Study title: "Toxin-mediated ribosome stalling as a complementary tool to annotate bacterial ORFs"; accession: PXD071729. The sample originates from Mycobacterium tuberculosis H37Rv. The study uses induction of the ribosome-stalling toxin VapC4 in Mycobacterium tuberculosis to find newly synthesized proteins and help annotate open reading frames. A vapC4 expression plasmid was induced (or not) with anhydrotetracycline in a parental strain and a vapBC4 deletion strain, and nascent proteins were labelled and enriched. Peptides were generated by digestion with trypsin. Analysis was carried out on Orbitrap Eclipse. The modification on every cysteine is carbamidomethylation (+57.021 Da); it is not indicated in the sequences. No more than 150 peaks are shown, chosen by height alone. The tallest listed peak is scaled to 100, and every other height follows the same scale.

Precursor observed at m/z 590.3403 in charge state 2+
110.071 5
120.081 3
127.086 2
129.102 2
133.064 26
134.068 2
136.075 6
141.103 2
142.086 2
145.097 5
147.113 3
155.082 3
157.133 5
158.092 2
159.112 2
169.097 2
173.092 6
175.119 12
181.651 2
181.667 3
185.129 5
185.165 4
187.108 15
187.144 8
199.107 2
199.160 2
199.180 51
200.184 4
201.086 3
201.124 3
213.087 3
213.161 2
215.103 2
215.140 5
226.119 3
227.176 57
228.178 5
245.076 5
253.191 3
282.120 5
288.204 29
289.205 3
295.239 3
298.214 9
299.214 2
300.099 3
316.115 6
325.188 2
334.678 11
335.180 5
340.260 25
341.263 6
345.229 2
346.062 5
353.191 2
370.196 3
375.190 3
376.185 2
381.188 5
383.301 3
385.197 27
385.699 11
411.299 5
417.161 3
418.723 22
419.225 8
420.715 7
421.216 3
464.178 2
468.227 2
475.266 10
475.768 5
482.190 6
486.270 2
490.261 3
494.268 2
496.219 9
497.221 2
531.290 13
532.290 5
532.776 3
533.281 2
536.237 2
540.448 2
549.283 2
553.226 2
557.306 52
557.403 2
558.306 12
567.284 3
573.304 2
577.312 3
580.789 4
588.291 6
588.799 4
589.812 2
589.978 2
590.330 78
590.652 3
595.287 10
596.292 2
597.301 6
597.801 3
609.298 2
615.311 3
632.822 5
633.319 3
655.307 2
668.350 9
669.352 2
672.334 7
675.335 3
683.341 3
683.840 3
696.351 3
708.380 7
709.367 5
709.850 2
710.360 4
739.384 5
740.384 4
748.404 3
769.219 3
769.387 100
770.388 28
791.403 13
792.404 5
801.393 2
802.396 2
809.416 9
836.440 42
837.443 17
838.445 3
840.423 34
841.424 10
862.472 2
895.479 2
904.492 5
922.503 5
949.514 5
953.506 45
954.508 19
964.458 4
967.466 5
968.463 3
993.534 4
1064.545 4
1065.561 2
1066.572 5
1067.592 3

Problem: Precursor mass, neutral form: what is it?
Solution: 1178.666 Da, i.e. (m/z − 1.00728) × 2.

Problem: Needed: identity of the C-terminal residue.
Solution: Arginine, symbol R.

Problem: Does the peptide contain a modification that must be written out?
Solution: No, there is none to report.

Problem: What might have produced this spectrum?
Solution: ILLAPDGPDLR (0.99)

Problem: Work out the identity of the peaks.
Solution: internal GP-CO = 127.086, internal AP-CO = 141.103, internal GP = 155.082, internal LA-CO = 157.133, y1-NH3 = 158.092, internal AP = 169.097, y1 = 175.119, internal LA = 185.129, a2 = 199.180, a2 isotope = 200.184, internal PD = 213.087, b2 = 227.176, b2 isotope = 228.178, y2 = 288.204, y2 isotope = 289.205, internal LLA = 298.214, internal LLA isotope = 299.214, b3 = 340.260, b3 isotope = 341.263, a4 = 383.301, y7++ = 385.197, y7++ isotope = 385.699, b4 = 411.299, y8++ = 420.715, y8++ isotope = 421.216, internal PDGPD = 482.190, y5 = 557.306, y5 isotope = 558.306, y6-NH3 = 655.307, y6 = 672.334, y7 = 769.387, y7 isotope = 770.388, y8 = 840.423, y8 isotope = 841.424, y9 = 953.506, y9 isotope = 954.508
Probable co-eluting peptide: DVSGHVITLATAEDLPAHGEAVR [z=4] - b2 = 215.103, b5 = 496.219, y5 = 531.290, b6 = 595.287, y6 = 668.350, y7 = 739.384, b8 = 809.416, y8 = 836.440, b9 = 922.503, b10 = 993.534, y10 = 1064.545